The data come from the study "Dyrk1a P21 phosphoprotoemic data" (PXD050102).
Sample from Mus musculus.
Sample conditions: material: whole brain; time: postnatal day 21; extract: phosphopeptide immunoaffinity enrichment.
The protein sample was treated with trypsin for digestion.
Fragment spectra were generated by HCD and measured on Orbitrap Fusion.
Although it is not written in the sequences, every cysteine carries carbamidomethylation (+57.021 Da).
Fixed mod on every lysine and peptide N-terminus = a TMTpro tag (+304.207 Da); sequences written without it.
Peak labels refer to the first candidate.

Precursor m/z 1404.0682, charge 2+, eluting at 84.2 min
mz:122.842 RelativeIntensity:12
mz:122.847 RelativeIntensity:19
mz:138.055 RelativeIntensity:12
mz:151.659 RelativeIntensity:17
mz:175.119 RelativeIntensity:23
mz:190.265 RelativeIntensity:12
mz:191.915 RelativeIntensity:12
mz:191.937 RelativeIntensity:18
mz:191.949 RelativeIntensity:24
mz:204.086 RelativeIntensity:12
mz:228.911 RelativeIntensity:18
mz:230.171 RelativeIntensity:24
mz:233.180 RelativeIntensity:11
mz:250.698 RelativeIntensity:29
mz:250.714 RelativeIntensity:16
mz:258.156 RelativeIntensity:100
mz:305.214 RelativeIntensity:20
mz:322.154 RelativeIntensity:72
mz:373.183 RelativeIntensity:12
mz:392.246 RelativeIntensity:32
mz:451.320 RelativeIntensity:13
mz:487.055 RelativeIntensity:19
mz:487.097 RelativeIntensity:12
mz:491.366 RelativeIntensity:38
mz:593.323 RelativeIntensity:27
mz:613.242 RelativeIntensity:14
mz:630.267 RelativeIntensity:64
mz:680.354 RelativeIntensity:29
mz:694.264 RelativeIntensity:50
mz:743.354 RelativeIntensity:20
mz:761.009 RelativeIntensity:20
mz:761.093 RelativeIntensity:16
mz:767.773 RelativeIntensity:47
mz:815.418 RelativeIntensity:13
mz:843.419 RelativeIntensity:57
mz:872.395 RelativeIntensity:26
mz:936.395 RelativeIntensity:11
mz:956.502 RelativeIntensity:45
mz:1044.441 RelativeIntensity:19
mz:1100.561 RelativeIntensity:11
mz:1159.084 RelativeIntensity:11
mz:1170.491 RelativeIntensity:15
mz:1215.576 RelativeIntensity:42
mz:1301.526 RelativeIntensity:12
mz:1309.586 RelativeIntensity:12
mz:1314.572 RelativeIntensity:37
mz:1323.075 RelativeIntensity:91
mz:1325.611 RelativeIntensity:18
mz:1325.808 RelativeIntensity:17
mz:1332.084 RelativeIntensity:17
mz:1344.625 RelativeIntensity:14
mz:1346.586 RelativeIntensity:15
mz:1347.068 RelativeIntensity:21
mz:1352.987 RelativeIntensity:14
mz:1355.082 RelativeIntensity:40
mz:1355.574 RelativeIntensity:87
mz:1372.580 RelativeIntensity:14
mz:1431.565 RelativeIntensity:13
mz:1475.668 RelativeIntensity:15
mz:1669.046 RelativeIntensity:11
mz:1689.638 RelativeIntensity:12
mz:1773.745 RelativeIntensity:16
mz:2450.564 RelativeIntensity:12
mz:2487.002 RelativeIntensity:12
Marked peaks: 175.119 y1, 258.156 y2-CH4SO, 305.214 intact tag, 322.154 y2, 373.183 y3-CH4SO, 392.246 b1, 593.323 b3, 630.267 y5-CH4SO, 680.354 b4, 694.264 y5, 743.354 y6-CH4SO, 815.418 a5, 843.419 b5, 872.395 y7-CH4SO, 936.395 y7, 956.502 b6, 1044.441 y9-CH4SO, 1100.561 b8, 1215.576 b9, 1344.625 b10, 1355.082 precursor-H3PO4++, 1355.574 precursor-H3PO4++ 13C, 1475.668 b11, 1773.745 b15-H3PO4
First choice: SNSSYLGSDEMGS[Phospho]GDELPCDM[Oxidation]R
How sure: 99%
Chemical formula: C102[13C]7H173N28[15N]2O48PS3
Monoisotopic mass: 2806.1094 Da
Precursor mass error: +4.4 ppm
Source protein: Phosphatidylinositol 3,4,5-trisphosphate-dependent Rac exchanger 1 protein (Prex1, Q69ZK0)
Residues: 1179-1200
Neutral mass: 2806.122 Da